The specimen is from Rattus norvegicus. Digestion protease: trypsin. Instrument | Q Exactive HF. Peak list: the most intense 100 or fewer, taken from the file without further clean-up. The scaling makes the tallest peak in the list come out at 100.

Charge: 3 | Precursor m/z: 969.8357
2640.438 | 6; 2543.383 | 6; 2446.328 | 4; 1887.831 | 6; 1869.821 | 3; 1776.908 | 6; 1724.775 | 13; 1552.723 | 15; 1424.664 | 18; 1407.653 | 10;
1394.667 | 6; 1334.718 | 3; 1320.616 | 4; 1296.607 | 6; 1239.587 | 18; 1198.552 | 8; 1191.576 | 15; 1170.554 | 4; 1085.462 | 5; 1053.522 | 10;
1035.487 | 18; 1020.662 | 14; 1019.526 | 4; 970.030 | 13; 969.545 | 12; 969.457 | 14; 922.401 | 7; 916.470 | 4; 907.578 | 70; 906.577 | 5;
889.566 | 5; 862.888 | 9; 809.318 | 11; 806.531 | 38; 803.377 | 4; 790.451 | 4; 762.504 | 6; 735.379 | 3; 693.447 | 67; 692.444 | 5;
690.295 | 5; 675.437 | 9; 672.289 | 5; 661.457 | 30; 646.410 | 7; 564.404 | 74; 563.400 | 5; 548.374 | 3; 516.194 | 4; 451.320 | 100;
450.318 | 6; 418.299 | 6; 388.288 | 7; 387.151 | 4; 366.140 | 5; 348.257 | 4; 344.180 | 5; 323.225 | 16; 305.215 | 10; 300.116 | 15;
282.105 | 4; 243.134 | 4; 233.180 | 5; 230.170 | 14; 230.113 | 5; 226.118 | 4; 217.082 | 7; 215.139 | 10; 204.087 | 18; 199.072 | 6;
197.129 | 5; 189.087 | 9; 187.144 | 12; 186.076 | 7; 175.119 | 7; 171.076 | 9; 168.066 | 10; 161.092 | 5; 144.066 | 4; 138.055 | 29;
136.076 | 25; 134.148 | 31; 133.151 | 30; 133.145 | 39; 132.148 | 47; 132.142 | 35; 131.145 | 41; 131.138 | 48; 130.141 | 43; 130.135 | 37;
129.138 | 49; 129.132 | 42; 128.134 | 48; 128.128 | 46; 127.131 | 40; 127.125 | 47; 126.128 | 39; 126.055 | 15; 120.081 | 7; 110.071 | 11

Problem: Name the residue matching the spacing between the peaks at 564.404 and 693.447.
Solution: A difference of 129.043 is observed; it matches glutamate (E), residue mass 129.043.

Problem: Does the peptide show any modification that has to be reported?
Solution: Yes, specifically a TMTpro tag on K24.

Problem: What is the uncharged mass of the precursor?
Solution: It is 2906.485 Da, since (m/z − 1.00728) × 3 gives that value.

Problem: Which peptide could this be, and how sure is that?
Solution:
* TSESEGVLLHGEGQQGDYITLELK[TMTpro] 0.99

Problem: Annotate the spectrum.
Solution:
| m/z | ion |
|---|---|
| 451.32 | y1 |
| 564.40 | y2 |
| 907.58 | y5 |
| 693.45 | y3 |
| 129.14 | reporter |
| 131.14 | reporter |
| 128.13 | reporter |
| 127.13 | reporter |
| 132.15 | reporter |
| 128.13 | reporter |
| 130.14 | reporter |
| 129.13 | reporter |
| 131.15 | reporter |
| 127.13 | reporter |
| 133.15 | reporter |
| 126.13 | reporter |
| 806.53 | y4 |
| 130.14 | reporter |
| 132.14 | reporter |
| 134.15 | reporter |
| 133.15 | reporter |
| 136.08 | imm. Y |
| 1424.66 | b14 |
| 1239.59 | b12 |
| 1552.72 | b15 |
| 300.12 | b3-18 |
| 1020.66 | y6 |
| 1724.78 | b17 |
| 187.14 | internal-IT-28 |
| 110.07 | imm. H |
| 305.22 | whole tag |
| 215.14 | internal-IT |
| 1053.52 | b10 |
| 171.08 | b2-18 |
| 189.09 | b2 |
| 862.89 | b17(2+) |
| 675.44 | y3-18 |
| 217.08 | internal-SE |
| 199.07 | internal-SE-18 |
| 1296.61 | b13 |
| 1887.83 | b18 |
| 344.18 | internal-TLE |
| 161.09 | a2 |
| 197.13 | internal-IT-18 |
| 672.29 | b7-18 |
| 690.30 | b7 |
| 889.57 | y5-18 |
| 803.38 | b8 |
| 516.19 | b5-18 |
| 916.47 | b9 |
| 243.13 | internal-LE |
| 387.15 | b4-18 |
| 1869.82 | b18-18 |

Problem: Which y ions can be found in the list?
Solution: y1, y2, y3, y4, y5 and y6.

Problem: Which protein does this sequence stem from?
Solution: Contactin associated protein 2 (Cntnap2, A0A8I6GH02), residues 218 to 241.

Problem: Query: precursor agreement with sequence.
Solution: theoretical_mz=969.8351; error=+0.6 ppm.

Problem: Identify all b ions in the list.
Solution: b2, b7, b8, b9, b10, b12, b13, b14, b15, b17 and b18.